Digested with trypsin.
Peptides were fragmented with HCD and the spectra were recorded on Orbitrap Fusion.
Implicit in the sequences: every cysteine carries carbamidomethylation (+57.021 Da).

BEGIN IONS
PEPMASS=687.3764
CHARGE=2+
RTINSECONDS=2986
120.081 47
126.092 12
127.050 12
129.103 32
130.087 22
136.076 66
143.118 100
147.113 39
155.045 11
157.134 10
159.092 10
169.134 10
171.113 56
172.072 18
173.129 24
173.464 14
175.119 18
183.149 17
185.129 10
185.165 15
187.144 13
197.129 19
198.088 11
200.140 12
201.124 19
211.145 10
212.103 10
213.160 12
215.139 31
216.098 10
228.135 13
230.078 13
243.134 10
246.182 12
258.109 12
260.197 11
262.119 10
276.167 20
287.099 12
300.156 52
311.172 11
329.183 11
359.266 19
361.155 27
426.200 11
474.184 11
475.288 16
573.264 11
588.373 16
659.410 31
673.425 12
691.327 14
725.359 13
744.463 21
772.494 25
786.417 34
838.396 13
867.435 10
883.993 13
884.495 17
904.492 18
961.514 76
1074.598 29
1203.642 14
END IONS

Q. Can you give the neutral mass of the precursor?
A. The neutral mass is 1372.738 Da, from (m/z − 1.00728) × 2.

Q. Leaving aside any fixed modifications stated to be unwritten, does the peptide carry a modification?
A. Nope.

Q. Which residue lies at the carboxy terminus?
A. The residue is lysine (K).

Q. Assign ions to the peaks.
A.
m/z 129.10: y1-H2O
m/z 130.09: y1-NH3
m/z 143.12: a2
m/z 147.11: y1
m/z 171.11: b2
m/z 246.18: y2
m/z 300.16: b3
m/z 359.27: y3
m/z 673.43: y6
m/z 744.46: y7
m/z 904.49: y8
m/z 961.51: y9
m/z 1074.60: y10
m/z 1203.64: y11

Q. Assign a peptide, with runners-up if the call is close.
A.
#1 GIELGCANSILVK, 0.99

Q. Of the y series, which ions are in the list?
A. y1, y2, y3, y6, y7, y8, y9, y10 and y11.

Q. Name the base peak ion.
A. What appears at m/z 143.118 is a2, namely the first 2 residues (GI), charge 1+, minus CO.

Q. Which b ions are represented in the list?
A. b2 and b3.